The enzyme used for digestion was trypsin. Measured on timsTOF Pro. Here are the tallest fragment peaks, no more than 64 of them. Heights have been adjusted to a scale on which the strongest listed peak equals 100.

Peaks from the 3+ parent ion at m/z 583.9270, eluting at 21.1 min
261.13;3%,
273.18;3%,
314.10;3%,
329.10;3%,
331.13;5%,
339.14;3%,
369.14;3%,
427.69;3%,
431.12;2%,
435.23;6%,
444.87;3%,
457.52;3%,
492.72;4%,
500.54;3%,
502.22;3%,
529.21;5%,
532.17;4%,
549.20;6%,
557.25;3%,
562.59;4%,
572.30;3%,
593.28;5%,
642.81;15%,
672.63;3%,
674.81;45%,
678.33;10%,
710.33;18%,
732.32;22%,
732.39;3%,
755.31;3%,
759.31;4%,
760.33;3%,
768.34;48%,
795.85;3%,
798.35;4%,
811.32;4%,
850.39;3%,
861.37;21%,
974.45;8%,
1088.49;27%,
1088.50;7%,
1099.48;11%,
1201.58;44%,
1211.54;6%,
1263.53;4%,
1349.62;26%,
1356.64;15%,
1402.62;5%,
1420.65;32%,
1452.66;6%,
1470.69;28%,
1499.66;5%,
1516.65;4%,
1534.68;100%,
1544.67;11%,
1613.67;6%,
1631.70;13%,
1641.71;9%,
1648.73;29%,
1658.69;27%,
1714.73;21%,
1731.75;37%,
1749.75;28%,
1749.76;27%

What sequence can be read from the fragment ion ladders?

Precursor (3+) at m/z 583.9270: neutral mass 1748.759 Da.

Stepping through the y ions from the C-terminus, beginning from water plus a proton (19.018):
y(n) 435.23: +416.21 = a gap, not read here
y(n) 572.30: +137.07 = H
y(n) 732.32: +160.02 = C(+57.02)
y(n) 861.37: +129.05 = E
y(n) 974.45: +113.08 = L/I
y(n) 1088.49: +114.04 = N
y(n) 1201.58: +113.09 = L/I
y(n) 1534.68: +333.10 = perhaps M(+15.99) + W (order unknown)
y(n) 1648.73: +114.05 = N
Going from the last y ion to the whole peptide (MH+): 101.04 = T

We read the b series from the N-terminus, starting from a proton (1.007):
b(n) 331.13: +330.12 = a gap, not read here
b(n) 549.20: +218.07 = perhaps A + M(+15.99), or M + S (order unknown)

Given the precursor mass, the b ion at 331.13 and the y ion at 1534.68 break bonds that are 115.04 apart: D

Combined: TND[218.07]LNLEC[Carbamidomethyl]H[416.21]. These steps give only the mass of each gap. L is written for L/I.

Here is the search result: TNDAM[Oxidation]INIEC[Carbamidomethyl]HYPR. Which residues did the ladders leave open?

The gap of 218.07 is AM[Oxidation], calculated 218.073.
The gap of 416.21 is YPR, calculated 416.217.
Total: 1748.761 Da calculated, 1748.759 Da from the precursor.

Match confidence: very high, 99%
Matched peaks: 314.10 [b3-NH3+] | 331.13 [b3+] | 435.23 [y3+] | 532.17 [b5-NH3+] | 549.20 [b5+] | 562.59 [precursor-CH4SO+++] | 572.30 [y4+] | 642.81 [y10-CH4SO++] | 674.81 [y10++] | 678.33 [y11-CH4SO++] | 710.33 [y11++] | 732.32 [y5+] | 759.31 [b7-NH3+] | 861.37 [y6+] | 974.45 [y7+] | 1088.49 [y8+] | 1201.58 [y9+] | 1402.62 [y11-NH3+] | 1534.68 [y12+] | 1631.70 [y13-NH3+] | 1648.73 [y13+] | 1749.76 [precursor+]